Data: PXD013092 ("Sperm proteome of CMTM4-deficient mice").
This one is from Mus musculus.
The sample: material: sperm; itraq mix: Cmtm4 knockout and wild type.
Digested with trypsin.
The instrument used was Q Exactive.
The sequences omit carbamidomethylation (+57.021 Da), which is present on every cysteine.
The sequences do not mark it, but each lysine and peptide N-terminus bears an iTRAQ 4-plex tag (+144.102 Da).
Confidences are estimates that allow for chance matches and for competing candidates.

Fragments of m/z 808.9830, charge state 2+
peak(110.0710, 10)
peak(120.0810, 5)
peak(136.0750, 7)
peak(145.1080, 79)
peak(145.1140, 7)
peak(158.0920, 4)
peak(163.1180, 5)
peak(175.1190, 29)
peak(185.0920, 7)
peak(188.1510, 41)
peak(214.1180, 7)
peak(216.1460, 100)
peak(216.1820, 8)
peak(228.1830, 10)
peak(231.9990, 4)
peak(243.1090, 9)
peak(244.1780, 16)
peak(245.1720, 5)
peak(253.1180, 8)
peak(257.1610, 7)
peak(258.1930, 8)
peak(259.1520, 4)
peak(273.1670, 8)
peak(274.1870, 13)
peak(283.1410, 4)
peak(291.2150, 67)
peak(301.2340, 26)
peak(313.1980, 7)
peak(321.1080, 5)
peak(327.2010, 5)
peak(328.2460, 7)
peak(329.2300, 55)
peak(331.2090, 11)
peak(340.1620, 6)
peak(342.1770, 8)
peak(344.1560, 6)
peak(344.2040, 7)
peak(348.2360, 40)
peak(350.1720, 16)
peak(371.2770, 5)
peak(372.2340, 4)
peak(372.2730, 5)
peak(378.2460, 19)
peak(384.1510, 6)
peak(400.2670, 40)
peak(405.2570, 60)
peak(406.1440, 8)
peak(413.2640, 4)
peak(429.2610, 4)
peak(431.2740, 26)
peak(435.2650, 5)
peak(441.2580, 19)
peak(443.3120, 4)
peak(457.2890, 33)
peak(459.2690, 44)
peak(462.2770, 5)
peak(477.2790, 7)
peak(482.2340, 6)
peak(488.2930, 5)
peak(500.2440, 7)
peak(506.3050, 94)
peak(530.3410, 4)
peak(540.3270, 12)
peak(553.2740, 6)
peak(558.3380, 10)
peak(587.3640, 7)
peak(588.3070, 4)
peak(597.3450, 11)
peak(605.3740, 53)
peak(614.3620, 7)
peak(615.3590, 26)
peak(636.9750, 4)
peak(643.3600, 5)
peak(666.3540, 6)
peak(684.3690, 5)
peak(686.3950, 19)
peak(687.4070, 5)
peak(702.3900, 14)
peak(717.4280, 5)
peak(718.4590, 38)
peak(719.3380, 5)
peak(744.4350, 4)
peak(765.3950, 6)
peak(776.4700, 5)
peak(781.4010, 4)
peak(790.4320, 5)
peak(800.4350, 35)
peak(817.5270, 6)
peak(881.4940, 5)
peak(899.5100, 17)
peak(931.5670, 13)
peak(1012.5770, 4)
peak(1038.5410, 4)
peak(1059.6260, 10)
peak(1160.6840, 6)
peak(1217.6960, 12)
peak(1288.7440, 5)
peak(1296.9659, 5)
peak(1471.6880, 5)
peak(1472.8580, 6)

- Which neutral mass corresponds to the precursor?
  1615.951 Da, the result of (m/z minus 1.00728) times 2.

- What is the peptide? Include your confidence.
  AIAGTGANVIVTGGK, probability 99%

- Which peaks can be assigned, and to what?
  291.2150: y(1); 348.2360: y(2); 405.2570: y(3); 506.3050: y(4); 605.3740: y(5); 718.4590: y(6); 817.5270: y(7); 931.5670: y(8); 1059.6260: y(10); 1160.6840: y(11); 1217.6960: y(12); 1288.7440: y(13); 216.1460: b(1); 329.2300: b(2); 400.2670: b(3); 457.2890: b(4); 558.3380: b(5); 615.3590: b(6); 686.3950: b(7); 800.4350: b(8); 899.5100: b(9); 274.1870: y(1)-NH3; 331.2090: y(2)-NH3; 488.2930: y(4)-H2O; 587.3640: y(5)-H2O; 540.3270: b(5)-H2O; 597.3450: b(6)-H2O; 881.4940: b(9)-H2O; 188.1510: a(1); 301.2340: a(2); 372.2730: a(3); 530.3410: a(5); 214.1180: internal-NV; 243.1090: internal-GAN; 327.2010: internal-NVI; 342.1770: internal-GANV; 344.1560: internal-TGAN; 145.1080: intact tag

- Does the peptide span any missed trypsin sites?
  There are none.

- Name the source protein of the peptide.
  T-complex protein 1 subunit theta (Cct8, P42932), residues 282 to 296; the same sequence is also encoded elsewhere (other genes: 1).

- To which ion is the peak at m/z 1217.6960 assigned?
  m/z 1217.6960 is assigned as y(12), that is, the last 12 residues (GTGANVIVTGGK), charge 1+.